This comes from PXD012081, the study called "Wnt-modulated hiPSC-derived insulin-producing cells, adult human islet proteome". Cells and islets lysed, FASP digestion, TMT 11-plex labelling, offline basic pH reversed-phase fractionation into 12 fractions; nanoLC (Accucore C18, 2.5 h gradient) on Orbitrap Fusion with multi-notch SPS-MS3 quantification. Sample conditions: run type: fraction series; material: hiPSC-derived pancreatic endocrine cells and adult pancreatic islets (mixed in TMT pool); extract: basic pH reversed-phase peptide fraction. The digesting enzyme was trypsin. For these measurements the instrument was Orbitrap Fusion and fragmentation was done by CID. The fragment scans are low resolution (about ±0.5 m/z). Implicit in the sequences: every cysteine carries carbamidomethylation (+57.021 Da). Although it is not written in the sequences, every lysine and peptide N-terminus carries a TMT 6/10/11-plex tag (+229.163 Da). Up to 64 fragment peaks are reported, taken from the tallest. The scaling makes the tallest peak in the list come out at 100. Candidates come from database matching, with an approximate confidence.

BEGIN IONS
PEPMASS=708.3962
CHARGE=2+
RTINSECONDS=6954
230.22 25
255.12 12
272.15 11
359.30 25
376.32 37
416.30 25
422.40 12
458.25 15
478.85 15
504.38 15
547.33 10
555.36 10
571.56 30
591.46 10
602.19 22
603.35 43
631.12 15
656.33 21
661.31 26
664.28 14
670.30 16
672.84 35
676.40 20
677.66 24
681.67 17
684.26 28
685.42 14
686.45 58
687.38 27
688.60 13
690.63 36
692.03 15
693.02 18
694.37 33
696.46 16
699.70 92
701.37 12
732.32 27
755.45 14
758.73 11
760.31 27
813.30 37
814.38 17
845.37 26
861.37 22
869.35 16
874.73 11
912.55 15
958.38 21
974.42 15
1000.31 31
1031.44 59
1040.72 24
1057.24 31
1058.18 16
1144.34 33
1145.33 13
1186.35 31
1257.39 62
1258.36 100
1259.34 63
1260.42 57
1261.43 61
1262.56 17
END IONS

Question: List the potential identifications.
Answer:
1) GEMNVTLGIPR, probability 99%

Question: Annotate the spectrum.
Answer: 255.12 = y2-NH3, 272.15 = y2, 416.30 = b2, 547.33 = b3, 555.36 = y5, 656.33 = y6, 661.31 = b4, 699.70 = prec-H2O^2, 755.45 = y7, 760.31 = b5, 861.37 = b6, 869.35 = y8, 974.42 = b7, 1000.31 = y9, 1031.44 = b8, 1144.34 = b9, 1145.33 = b9 iso1

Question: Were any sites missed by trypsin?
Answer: No site was missed.

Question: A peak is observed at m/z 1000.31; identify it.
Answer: Identity of m/z 1000.31: y9 - the last 9 residues (MNVTLGIPR), charge 1+.

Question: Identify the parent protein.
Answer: DNA-directed RNA polymerase I subunit RPA1 (POLR1A, O95602), residues 1237 to 1247.

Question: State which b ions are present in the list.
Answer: b2, b3, b4, b5, b6, b7, b8 and b9.